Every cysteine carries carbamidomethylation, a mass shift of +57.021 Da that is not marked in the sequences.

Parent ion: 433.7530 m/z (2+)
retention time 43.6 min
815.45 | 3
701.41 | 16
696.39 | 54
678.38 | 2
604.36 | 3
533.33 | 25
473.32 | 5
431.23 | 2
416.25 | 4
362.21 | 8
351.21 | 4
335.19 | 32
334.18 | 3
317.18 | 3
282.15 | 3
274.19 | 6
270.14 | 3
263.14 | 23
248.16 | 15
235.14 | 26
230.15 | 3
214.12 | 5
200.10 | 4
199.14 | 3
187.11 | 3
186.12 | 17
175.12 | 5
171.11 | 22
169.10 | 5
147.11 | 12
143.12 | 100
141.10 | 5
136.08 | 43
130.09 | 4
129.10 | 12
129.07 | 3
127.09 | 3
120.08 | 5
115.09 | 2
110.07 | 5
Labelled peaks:
* 147.11 = y1
* 248.16 = y2
* 335.19 = y3
* 533.33 = y5
* 696.39 = y6
* 171.11 = b2
* 334.18 = b3
* 129.10 = y1-H2O
* 130.09 = y1-NH3
* 230.15 = y2-H2O
* 317.18 = y3-H2O
* 416.25 = y4-H2O
* 678.38 = y6-H2O
* 143.12 = a2
* 169.10 = int. VS-H2O
* 187.11 = int. VS
* 199.14 = int. VV
* 235.14 = int. VY-CO
* 263.14 = int. VY
* 362.21 = int. VYV
* 136.08 = Y immonium
Candidates, best first:
1. AVYVVSTK - almost certain
Elemental formula: C40H67N9O12
Calculated mass: 865.4909 Da
Precursor error: +0.6 ppm
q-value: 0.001
Observed mass: 865.491 Da
Residues whose order the peaks leave open: A1-V2

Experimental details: Enzyme used for proteolysis: trypsin. The spectra come from Orbitrap Exploris 480, and fragmentation was by HCD.